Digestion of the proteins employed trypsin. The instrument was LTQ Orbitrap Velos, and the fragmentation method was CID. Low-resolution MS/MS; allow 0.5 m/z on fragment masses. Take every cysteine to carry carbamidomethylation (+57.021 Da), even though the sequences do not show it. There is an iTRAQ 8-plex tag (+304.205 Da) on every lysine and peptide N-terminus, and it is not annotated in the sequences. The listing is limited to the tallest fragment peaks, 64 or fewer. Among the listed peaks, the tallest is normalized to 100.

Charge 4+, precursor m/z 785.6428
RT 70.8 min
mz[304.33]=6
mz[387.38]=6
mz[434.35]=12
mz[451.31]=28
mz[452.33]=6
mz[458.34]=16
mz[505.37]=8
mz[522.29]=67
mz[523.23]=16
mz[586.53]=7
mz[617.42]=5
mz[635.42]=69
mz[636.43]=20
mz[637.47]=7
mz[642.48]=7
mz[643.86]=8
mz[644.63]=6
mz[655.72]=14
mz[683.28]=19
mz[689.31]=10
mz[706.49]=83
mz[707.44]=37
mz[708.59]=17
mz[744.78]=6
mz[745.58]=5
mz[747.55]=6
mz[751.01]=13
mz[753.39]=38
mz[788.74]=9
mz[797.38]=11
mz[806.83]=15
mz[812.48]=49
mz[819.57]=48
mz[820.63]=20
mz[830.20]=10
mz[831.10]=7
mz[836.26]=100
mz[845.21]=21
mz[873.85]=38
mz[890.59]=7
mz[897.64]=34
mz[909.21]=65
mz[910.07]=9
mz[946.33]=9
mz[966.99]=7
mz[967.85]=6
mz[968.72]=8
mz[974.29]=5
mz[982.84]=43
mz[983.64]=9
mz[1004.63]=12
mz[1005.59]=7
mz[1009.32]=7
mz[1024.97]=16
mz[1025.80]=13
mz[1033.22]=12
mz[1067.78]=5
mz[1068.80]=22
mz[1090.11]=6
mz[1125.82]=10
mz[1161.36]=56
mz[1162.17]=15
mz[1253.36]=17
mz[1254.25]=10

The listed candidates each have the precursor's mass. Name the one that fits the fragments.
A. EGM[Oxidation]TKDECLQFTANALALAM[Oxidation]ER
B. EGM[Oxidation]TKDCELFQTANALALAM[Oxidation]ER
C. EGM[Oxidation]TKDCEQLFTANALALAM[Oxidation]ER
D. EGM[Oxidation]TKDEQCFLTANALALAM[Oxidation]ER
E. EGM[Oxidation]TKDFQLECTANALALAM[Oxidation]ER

Answer: A

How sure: very strong, 99%
Explained peaks: 706.49 = y6; 635.42 = y5; 522.29 = y4; 909.21 = b10^2+; 1161.36 = b15^2+; 819.57 = y7; 982.84 = b11^2+; 707.44 = y6 isotope; 451.31 = y3; 1068.80 = b13^2+; 845.21 = b9^2+; 820.63 = y7 isotope; 636.43 = y5 isotope; 1253.36 = b17^2+; 523.23 = y4 isotope; 434.35 = b1; 1004.63 = y9; 1033.22 = b12^2+; 1125.82 = b14^2+; 788.74 = b8^2+; 643.86 = b6^2+; 505.37 = y4-NH3; 890.59 = y8; 586.53 = b5^2+; 1005.59 = y9 isotope; 452.33 = y3 isotope; 304.33 = y2; 617.42 = y5-H2O